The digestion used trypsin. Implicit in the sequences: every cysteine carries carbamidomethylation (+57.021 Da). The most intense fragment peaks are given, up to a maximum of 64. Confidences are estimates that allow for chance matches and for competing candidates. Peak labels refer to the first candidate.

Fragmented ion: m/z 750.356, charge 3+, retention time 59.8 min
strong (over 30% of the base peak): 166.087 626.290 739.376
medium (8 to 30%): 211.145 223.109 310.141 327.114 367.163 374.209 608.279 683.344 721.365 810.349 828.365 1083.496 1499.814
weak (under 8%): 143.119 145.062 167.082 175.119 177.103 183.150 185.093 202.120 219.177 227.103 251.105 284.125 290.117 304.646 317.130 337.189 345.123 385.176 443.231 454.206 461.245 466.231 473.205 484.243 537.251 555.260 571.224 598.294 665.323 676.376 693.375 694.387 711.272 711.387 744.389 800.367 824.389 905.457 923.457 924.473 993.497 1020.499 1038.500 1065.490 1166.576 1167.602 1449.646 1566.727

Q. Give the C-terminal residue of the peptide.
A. Phenylalanine, symbol F.

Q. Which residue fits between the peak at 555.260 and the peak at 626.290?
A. The match is alanine (A): gap 71.030, residue mass 71.037.

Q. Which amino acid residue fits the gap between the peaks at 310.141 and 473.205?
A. The difference is 163.064, which corresponds to tyrosine (Y), residue mass 163.063.

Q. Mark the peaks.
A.
y1 166.09
y2 223.11
y3 310.14
y4 473.21
y6 683.34
y11 1166.58
b4 454.21
b5 555.26
b6 626.29
b7 739.38
b9 923.46
b10 1083.50
b15 1566.73
b6-H2O 608.28
b6-H2O²⁺ 304.65
b7-H2O 721.37
b9-H2O 905.46
b10-H2O 1065.49
b14-H2O 1449.65
a6 598.29
int(SG) 145.06
int(PS-H2O) 167.08
int(IP-CO) 183.15
int(PS) 185.09
int(IP) 211.15
int(PE) 227.10
int(YS) 251.11
int(PEG) 284.13
int(PSC-H2O) 327.11
int(PSC) 345.12
int(PLY) 374.21
int(PEGT) 385.18
int(PLYS) 461.25
int(PEGTV) 484.24
int(PSCPE) 571.22

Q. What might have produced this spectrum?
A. HSQTTAIPSCPEGTVPLYSGF
Reliability: 0.99

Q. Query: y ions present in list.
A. y1, y2, y3, y4, y6 and y11.

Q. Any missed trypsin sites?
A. No site was missed.